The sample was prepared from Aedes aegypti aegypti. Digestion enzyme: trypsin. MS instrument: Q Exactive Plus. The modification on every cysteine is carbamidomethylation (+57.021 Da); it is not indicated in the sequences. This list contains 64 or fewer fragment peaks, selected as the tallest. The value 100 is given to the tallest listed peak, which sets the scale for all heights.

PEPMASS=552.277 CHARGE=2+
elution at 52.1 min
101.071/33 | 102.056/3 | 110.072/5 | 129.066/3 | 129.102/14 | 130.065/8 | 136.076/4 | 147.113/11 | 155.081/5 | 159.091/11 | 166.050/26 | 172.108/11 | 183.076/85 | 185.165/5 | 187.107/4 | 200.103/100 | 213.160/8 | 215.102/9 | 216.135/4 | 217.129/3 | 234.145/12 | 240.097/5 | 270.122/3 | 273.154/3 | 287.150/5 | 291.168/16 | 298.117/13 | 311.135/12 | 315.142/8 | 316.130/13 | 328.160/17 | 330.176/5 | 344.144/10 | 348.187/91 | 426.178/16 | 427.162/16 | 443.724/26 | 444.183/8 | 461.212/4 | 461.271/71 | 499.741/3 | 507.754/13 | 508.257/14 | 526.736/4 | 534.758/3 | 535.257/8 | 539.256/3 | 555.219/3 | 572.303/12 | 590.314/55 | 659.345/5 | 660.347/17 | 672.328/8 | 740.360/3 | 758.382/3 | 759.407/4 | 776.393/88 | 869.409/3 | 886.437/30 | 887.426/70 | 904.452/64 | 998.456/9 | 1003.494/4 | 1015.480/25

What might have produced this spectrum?
AQQWEIGGSK, probability 99%

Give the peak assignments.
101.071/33 Imm-Q | 102.056/3 Imm-E | 110.072/5 none | 129.066/3 none | 129.102/14 y1-H2O | 130.065/8 none | 136.076/4 none | 147.113/11 y1 | 155.081/5 none | 159.091/11 Imm-W | 166.050/26 none | 172.108/11 a2 | 183.076/85 b2-NH3 | 185.165/5 none | 187.107/4 none | 200.103/100 b2 | 213.160/8 none | 215.102/9 none | 216.135/4 y2-H2O | 217.129/3 none | 234.145/12 y2 | 240.097/5 none | 270.122/3 none | 273.154/3 y3-H2O | 287.150/5 y6-NH3++ | 291.168/16 y3 | 298.117/13 internal WE-H2O | 311.135/12 b3-NH3 | 315.142/8 internal QW | 316.130/13 internal WE | 328.160/17 b3 | 330.176/5 y4-H2O | 344.144/10 none | 348.187/91 y4 | 426.178/16 none | 427.162/16 none | 443.724/26 y8-H2O++ | 444.183/8 none | 461.212/4 none | 461.271/71 y5 | 499.741/3 none | 507.754/13 y9-H2O++ | 508.257/14 y9-H2O++ 13C | 526.736/4 none | 534.758/3 none | 535.257/8 none | 539.256/3 none | 555.219/3 none | 572.303/12 y6-H2O | 590.314/55 y6 | 659.345/5 none | 660.347/17 none | 672.328/8 none | 740.360/3 none | 758.382/3 y7-H2O | 759.407/4 none | 776.393/88 y7 | 869.409/3 none | 886.437/30 y8-H2O | 887.426/70 y8-NH3 | 904.452/64 y8 | 998.456/9 none | 1003.494/4 none | 1015.480/25 y9-NH3

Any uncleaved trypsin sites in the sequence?
None present.

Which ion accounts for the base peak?
m/z 200.103 is identified as b2, representing the first 2 residues (AQ), charge 1+.

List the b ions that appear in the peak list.
b2 and b3.